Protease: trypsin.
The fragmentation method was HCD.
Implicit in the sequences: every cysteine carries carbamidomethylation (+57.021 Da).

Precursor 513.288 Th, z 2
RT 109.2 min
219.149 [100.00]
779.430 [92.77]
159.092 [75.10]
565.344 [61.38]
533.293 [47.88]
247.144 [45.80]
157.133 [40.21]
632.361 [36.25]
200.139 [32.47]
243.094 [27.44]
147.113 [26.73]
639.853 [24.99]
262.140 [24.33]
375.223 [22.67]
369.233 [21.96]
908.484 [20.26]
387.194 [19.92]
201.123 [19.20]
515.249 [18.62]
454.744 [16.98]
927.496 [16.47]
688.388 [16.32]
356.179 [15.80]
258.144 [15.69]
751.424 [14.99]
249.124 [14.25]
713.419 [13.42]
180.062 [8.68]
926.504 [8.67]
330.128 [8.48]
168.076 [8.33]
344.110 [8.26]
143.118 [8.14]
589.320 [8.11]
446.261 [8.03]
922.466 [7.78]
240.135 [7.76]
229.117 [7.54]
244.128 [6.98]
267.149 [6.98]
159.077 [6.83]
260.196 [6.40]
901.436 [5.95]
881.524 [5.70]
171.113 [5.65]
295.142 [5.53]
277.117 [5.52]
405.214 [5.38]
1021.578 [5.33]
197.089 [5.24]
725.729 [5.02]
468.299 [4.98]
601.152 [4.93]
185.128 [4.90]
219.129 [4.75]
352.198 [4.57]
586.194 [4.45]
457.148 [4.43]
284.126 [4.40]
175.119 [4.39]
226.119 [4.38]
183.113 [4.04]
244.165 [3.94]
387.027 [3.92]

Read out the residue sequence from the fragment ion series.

The precursor is at m/z 513.288, its charge is 2+, and its neutral mass is 1024.561 Da.

For the y series, read from the C-terminus and start from water plus a proton (19.018):
y1 147.113: +128.095 = K
y2 262.140: +115.027 = D
y3 375.223: +113.083 = L/I
y4 446.261: +71.038 = A
y5 533.293: +87.032 = S
y6 632.361: +99.068 = V
y7 779.430: +147.069 = F
y8 926.504: +147.074 = F
The gap from the last y ion to the whole peptide (MH+) is 99.06, which corresponds to V

It matches VFFVSALDK, which is 1024.559 Da by calculation. The masses do not tell L from I, so that choice is not read from the ladders.

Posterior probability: 0.99
Matched peaks: y1 = 147.113, internal-AL-CO = 157.133, internal-SA = 159.077, internal-AL = 185.128, internal-LD-CO = 201.123, a2 = 219.149, internal-LD = 229.117, y2-H2O = 244.128, b2 = 247.144, y5-H2O^2 = 258.144, y2 = 262.140, y5^2 = 267.149, internal-FF = 295.142, y3 = 375.223, internal-FVSA = 405.214, y4 = 446.261, y8-H2O^2 = 454.744, y5 = 533.293, y6 = 632.361, y7 = 779.430, y8-H2O = 908.484, y8 = 926.504